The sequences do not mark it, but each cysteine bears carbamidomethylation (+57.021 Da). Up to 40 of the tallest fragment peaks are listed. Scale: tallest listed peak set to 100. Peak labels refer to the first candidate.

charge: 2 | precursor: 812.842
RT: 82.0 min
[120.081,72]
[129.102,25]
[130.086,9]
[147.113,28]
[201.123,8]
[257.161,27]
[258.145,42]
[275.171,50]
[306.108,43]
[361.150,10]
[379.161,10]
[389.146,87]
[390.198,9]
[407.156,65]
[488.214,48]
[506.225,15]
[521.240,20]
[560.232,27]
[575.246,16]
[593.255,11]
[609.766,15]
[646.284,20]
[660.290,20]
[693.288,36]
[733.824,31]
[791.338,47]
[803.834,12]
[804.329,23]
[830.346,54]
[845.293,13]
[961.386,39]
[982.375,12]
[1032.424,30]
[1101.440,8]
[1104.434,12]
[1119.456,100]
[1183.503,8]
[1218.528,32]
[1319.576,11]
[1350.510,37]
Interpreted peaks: imm(F) at 120.081, y1-H2O at 129.102, y1-NH3 at 130.086, y1 at 147.113, internal TV at 201.123, y2-H2O at 257.161, y2-NH3 at 258.145, y2 at 275.171, b2 at 306.108, a3 at 379.161, b3-H2O at 389.146, y3 at 390.198, b3 at 407.156, b4-H2O at 488.214, b4 at 506.225, y4 at 521.240, y10^2+ at 560.232, b5-H2O at 575.246, b5 at 593.255, y11^2+ at 609.766, b6-H2O at 646.284, y12^2+ at 660.290, y6 at 693.288, y13^2+ at 733.824, parent-H2O^2+ at 803.834, parent-NH3^2+ at 804.329, y7 at 830.346, y8 at 961.386, y9 at 1032.424, y10-H2O at 1101.440, b10 at 1104.434, y10 at 1119.456, y11 at 1218.528, y12 at 1319.576, b12 at 1350.510
First choice: (carb)-DFTVSAMHGDMDQK
Conf.: 99%
Explained intensity: 92%; From protein: Eukaryotic initiation factor 4A-I (EIF4A1, P60842); Residues: 296-309; Precursor neutral mass: 1623.669 Da

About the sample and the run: The biological source of the sample is Homo sapiens. Recorded for this sample: material: cells; strain: 143B.TK- and its rho0 derivative (mixed); method: SILAC labelling, Q Exactive; silac mix: rho0 cells versus parental 143B.TK- cells. Proteolytic enzyme: trypsin. Note that fragmentation was by HCD.